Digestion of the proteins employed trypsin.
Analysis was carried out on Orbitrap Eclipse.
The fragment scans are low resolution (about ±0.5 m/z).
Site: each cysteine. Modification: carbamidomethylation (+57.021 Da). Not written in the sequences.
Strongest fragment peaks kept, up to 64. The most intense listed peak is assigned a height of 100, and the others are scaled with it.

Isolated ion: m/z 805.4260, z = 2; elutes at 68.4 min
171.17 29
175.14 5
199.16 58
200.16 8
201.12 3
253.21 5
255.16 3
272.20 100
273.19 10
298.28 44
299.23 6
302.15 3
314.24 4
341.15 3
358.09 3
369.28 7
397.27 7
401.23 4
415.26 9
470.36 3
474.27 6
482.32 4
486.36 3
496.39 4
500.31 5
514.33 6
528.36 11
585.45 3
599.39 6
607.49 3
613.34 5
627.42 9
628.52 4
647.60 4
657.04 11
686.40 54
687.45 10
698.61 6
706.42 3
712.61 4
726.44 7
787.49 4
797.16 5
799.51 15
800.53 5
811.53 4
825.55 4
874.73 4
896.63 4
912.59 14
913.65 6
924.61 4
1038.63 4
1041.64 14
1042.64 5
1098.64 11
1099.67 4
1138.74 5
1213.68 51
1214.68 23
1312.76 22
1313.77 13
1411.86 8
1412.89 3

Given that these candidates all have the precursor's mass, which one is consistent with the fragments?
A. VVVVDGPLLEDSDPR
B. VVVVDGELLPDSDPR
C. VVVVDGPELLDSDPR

B, peptide VVVVDGELLPDSDPR.

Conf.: very high
Matched peaks: a2 (171.17), y1 (175.14), b2 (199.16), y2-NH3 (255.16), y2 (272.20), b3 (298.28), b4 (397.27), y4 (474.27), y11++ (607.49), y12++ (657.04), y6 (686.40), y6 isotope (687.45), b7 (698.61), y13++ (706.42), y7 (799.51), y7 isotope (800.53), b8 (811.53), a9 (896.63), y8 (912.59), y8 isotope (913.65), b9 (924.61), y9 (1041.64), y9 isotope (1042.64), y10 (1098.64), y10 isotope (1099.67), y11 (1213.68), y11 isotope (1214.68), y12 (1312.76), y12 isotope (1313.77), y13 (1411.86), y13 isotope (1412.89)